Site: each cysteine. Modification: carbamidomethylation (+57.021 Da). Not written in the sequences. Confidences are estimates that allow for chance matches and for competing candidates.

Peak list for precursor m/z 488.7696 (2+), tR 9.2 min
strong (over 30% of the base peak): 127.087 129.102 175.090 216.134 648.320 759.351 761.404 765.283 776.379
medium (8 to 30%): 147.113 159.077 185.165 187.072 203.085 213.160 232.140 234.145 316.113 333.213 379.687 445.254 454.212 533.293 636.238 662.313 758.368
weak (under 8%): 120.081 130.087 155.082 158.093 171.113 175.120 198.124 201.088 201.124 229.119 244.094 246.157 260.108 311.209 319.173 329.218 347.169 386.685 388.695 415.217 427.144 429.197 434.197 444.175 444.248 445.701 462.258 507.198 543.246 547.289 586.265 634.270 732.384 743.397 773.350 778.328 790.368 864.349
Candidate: SKLDAEVSK [secure, 99%]
Mods: none | Cleavages seen: 8 of 8 | Protein: Catenin alpha-1 (Ctnna1, P26231) | Species: Mus musculus | Precursor neutral mass: 975.525 Da
Peak assignments: 147.113 y1; 234.145 y2; 333.213 y3; 462.258 y4; 533.293 y5; 648.320 y6; 761.404 y7; 445.254 y8²⁺; 216.134 b2; 329.218 b3; 444.248 b4; 743.397 b7; 129.102 y1-H2O; 130.087 y1-NH3; 198.124 b2-H2O; 311.209 b3-H2O; 316.113 int DAE; 429.197 int LDAE

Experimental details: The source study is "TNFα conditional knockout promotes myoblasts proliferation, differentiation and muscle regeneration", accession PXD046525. Species of origin: Mus musculus. The sample: material: primary myoblasts; genotype: floxed control (Tnf flox); time: 2 days differentiation; extract: cytoplasmic protein fraction. The sample was digested using trypsin. Peptides were fragmented with HCD and the spectra were recorded on Orbitrap Exploris 480.